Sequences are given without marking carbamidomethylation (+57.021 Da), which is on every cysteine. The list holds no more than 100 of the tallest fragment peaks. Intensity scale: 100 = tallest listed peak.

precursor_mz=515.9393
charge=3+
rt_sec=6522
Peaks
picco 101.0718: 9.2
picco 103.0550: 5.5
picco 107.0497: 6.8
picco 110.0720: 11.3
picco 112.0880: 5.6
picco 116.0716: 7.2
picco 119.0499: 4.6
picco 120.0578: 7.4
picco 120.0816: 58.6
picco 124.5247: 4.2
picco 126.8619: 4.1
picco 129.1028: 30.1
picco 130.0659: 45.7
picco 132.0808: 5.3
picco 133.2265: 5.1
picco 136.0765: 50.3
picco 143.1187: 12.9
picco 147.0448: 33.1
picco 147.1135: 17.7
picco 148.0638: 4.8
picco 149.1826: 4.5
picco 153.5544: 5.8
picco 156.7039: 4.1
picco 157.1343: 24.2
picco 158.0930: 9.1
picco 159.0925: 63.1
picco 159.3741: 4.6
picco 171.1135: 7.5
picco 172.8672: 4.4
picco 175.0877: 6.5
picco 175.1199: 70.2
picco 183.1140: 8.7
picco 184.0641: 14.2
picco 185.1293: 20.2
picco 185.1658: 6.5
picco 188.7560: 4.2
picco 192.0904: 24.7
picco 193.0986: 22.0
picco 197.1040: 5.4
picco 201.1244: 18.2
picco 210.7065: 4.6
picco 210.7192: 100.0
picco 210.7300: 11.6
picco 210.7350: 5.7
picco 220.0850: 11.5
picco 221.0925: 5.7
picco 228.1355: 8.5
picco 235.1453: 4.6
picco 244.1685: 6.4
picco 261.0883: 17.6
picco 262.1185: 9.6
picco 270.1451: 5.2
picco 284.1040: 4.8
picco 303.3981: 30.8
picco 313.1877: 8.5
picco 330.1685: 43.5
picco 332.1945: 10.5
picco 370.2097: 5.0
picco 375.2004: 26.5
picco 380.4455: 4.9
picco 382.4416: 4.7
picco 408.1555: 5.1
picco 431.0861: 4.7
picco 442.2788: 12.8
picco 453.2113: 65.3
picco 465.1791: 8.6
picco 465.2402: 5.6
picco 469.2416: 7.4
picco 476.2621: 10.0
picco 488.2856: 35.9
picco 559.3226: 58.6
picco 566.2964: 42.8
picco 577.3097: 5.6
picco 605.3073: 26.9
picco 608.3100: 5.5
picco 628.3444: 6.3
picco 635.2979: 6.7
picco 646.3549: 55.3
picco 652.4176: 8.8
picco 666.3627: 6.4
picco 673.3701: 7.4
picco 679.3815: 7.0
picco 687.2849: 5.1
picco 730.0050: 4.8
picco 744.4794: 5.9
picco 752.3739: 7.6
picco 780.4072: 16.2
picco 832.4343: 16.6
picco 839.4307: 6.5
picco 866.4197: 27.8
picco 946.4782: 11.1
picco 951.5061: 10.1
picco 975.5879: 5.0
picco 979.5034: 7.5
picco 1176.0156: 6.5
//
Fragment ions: 175.1199 (y1+); 159.0925 (immonium W); 559.3226 (y5+); 646.3549 (y6+); 488.2856 (y4+); 375.2004 (y3+); 157.1343 (a2+); 185.1293 (b2+); 832.4343 (y7+); 946.4782 (y8+); 101.0718 (immonium Q); 158.0930 (y1-NH3+); 313.1877 (b3+); 469.2416 (b5-H2O+); 628.3444 (y6-H2O+); 112.0880 (immonium R-NH3); 608.3100 (y11-H2O++)
Call: IAQSSINWSALAER
Match probability: 99%
Modifications: none
Monoisotopic mass: 1544.7947 Da
Precursor mass error: +0.9 ppm
Intensity explained: 29%
Residues the ladder does not order: I1-A2, S4-I6, A12-E13

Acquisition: Sample organism: Drosophila melanogaster. Enzyme used for proteolysis: trypsin. For these spectra the fragmentation method was HCD.